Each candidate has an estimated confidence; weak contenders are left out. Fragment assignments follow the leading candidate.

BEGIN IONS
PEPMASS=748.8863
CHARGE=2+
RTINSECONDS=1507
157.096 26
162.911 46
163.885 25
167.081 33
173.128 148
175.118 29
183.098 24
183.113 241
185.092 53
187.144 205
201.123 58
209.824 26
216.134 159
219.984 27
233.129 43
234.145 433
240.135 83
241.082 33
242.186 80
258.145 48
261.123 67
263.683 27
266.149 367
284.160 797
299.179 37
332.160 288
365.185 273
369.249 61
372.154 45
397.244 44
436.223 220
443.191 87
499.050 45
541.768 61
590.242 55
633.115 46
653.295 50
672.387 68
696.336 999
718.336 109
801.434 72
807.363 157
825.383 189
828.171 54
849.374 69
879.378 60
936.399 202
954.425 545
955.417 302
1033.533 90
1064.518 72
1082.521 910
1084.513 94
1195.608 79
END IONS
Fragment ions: 173.13 a_2+, 183.11 b_2-H2O+, 201.12 b_2+, 216.13 y_2-H2O+, 233.13 int(PY-CO), 234.15 y_2+, 240.14 int(KE-H2O), 242.19 int(IK), 258.15 int(KE), 261.12 int(PY), 284.16 b_3-H2O+, 332.16 int(PYA), 365.19 y_3+, 397.24 b_4-H2O+, 436.22 y_4+, 541.77 y_9++, 672.39 b_6+, 696.34 y_6+, 801.43 b_7+, 807.36 y_7-H2O+, 825.38 y_7+, 954.43 y_8+, 1064.52 y_9-H2O+, 1082.52 y_9+, 1195.61 y_10+
Best candidate: VTTIKEEPYAMSK
Posterior probability: 0.99
Could also be: nothing close
PTMs: none | Molecular formula: C66H109N15O22S | Calculated mass: 1495.7592 Da | Intensity explained: 73% | Bonds covered: 9 of 12 | Measured neutral mass: 1495.758 Da

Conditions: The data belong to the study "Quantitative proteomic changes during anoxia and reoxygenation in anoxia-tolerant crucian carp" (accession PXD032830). Sample conditions: organism: Carassius carassius. Peptides were produced with trypsin as the protease. Spectrometer: Q Exactive.